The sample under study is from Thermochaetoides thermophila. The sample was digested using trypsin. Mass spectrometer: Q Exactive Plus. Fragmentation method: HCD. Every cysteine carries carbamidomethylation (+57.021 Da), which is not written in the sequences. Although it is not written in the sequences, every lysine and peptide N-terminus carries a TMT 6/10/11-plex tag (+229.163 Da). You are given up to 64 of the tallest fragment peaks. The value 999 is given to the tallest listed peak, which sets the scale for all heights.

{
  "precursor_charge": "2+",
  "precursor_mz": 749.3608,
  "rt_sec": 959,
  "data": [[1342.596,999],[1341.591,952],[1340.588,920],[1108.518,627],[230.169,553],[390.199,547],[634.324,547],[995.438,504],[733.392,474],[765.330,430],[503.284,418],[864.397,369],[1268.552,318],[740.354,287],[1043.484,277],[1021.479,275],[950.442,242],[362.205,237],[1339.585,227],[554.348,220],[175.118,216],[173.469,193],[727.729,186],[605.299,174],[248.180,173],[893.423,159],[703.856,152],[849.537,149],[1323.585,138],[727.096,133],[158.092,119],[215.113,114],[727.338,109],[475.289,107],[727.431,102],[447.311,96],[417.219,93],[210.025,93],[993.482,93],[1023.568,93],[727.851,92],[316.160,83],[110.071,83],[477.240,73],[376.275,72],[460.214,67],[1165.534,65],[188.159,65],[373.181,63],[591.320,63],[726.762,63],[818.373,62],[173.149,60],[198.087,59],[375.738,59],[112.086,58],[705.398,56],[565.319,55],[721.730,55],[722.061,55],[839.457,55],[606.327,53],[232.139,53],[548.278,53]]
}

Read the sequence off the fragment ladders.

Precursor neutral mass is 1496.707 Da (m/z 749.3608, charge state 2+).

With water plus a proton (19.018) as the starting point, the y ladder from the C-terminus reads:
y1 175.118: +156.100 = R
y2 232.139: +57.021 = G
y 477.240: +245.101 = a gap consistent with M + N
y 548.278: +71.038 = A
y 605.299: +57.021 = G
y 765.330: +160.031 = C(+57.02)
y 864.397: +99.067 = V
y 995.438: +131.041 = M
Step from the final y ion to the whole peptide (MH+): 502.28 = a gap consistent with C(+57.02) + L/I, or S + W, after taking off the terminal +229.16

b series | from N-terminus | start H+ (1.007):
b1 390.199: +389.192 = C(+57.02) with the terminal +229.16
b2 503.284: +113.085 = L/I
b3 634.324: +131.040 = M
b4 733.392: +99.068 = V
b5 893.423: +160.031 = C(+57.02)
b6 950.442: +57.019 = G
b7 1021.479: +71.037 = A
b8 1108.518: +87.039 = S
b9 1165.534: +57.016 = G
From the final b ion to the full peptide (MH+, water subtracted): 314.17 = a gap that this step does not resolve

From b 1165.534, y 232.139 and the neutral mass: 101.05 = T

For the matched peptide, CLMVCGASGTGR, the calculated mass is 1496.710 Da. The ladders do not distinguish L from I.

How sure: high
Fragment ions:
| m/z | ion |
|---|---|
| 175.118 | y1 |
| 232.139 | y2 |
| 477.240 | y5 |
| 548.278 | y6 |
| 605.299 | y7 |
| 765.330 | y8 |
| 864.397 | y9 |
| 995.438 | y10 |
| 390.199 | b1 |
| 503.284 | b2 |
| 634.324 | b3 |
| 733.392 | b4 |
| 893.423 | b5 |
| 950.442 | b6 |
| 1021.479 | b7 |
| 1108.518 | b8 |
| 1165.534 | b9 |
| 158.092 | y1-NH3 |
| 215.113 | y2-NH3 |
| 316.160 | y3-NH3 |
| 373.181 | y4-NH3 |
| 460.214 | y5-NH3 |
| 362.205 | a1 |
| 475.289 | a2 |
| 606.327 | a3 |
| 705.398 | a4 |
| 993.482 | a7 |
| 740.354 | precursor-H2O++ |
| 112.086 | imm. R-NH3 |
| 230.169 | tag ion |